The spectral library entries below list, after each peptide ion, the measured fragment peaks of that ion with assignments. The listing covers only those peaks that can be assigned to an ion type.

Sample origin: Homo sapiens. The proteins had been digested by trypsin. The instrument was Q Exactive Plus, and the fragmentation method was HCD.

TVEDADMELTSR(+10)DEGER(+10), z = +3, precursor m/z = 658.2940
[936.415,490] y16(2+)
[886.880,7548] y15(2+)
[878.369,1160] y15-17(2+)
[877.881,1486] y15-18(2+)
[850.390,361] y7-18
[822.358,2659] y14(2+)
[764.845,2420] y13(2+)
[764.343,409] y6-17
[729.321,954] y12(2+)
[671.816,1839] y11(2+)
[606.287,558] y10(2+)
[541.769,839] y9(2+)
[500.235,1205] y4
[371.190,440] y3
[312.154,491] b3-18
[201.123,3096] b2
[185.128,890] y1
[183.112,431] b2-18
[173.129,10000] a2
Confidence in the match: secure

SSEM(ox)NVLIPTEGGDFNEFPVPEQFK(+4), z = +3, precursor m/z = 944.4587
[1614.777,292] y14
[1385.715,555] y11
[1238.647,837] y10
[1124.602,453] y9
[1106.578,267] y9-18
[995.549,1866] y8
[971.465,1998] y17(2+)
[962.457,354] y17-18(2+)
[890.434,1337] b8
[873.411,682] b8-17
[872.421,335] y15(2+)
[848.483,5605] y7
[826.431,353] b8-64
[777.346,1669] b7
[760.320,1246] b7-17
[759.337,591] b7-18
[751.425,457] y6
[713.344,303] b7-64
[698.351,337] int PVPEQF
[664.263,2109] b6
[652.362,10000] y5
[647.239,1184] b6-17
[646.253,564] b6-18
[636.266,299] a6
[635.339,528] y5-17
[600.260,356] b6-64
[565.198,474] b5
[557.220,1667] int PTEGGD
[555.307,332] y4
[548.171,417] b5-17
[502.228,538] int PEQF
[490.198,273] int EM(ox)NV
[474.239,579] int M(ox)NVL
[451.150,446] b4
[426.265,619] y3
[409.246,399] y3-17
[408.254,263] y3-18
[391.161,518] int FNE
[361.154,651] int M(ox)NV
[355.162,1744] int PEQ
[328.151,503] int PTE
[327.204,290] int NVL
[310.140,569] int PTE-18
[298.208,412] y2
[277.085,286] int EM(ox)
[262.085,436] int M(ox)N
[244.094,326] int NE
[227.103,716] int PE
[199.109,1099] int PT
[197.129,514] int PV
Confidence in the match: probable

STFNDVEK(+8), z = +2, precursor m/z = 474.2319
[860.426,934] y7
[842.412,235] y7-18
[759.377,10000] y6
[742.355,494] y6-17
[741.368,410] y6-18
[612.309,5674] y5
[547.220,174] b5-18
[498.266,2245] y4
[480.255,229] y4-18
[478.195,212] int TFND
[476.215,798] int FNDV
[465.227,558] parent-18(2+)
[458.191,663] int NDVE
[430.717,215] y7(2+)
[383.238,2001] y3
[380.194,427] y6(2+)
[377.145,4229] int FND
[371.679,199] y6-17(2+)
[344.147,266] int DVE
[329.146,1030] int NDV
[318.147,584] b3-18
[284.170,2727] y2
[266.159,2063] y2-18
[262.119,916] int FN
[249.124,388] int TF
[234.123,215] int FN-28
[231.112,612] int TF-18
[230.077,1376] int ND
[229.119,287] int VE
[221.128,2310] int TF-28
[215.103,348] int DV
[202.081,177] int ND-28
[201.124,183] int VE-28
[189.087,5190] b2
[187.108,311] int DV-28
[171.076,1222] b2-18
[161.092,8755] a2
[155.127,2556] y1
[137.117,1591] y1-18
[120.081,8301] imm F
[102.055,367] imm E
Confidence in the match: secure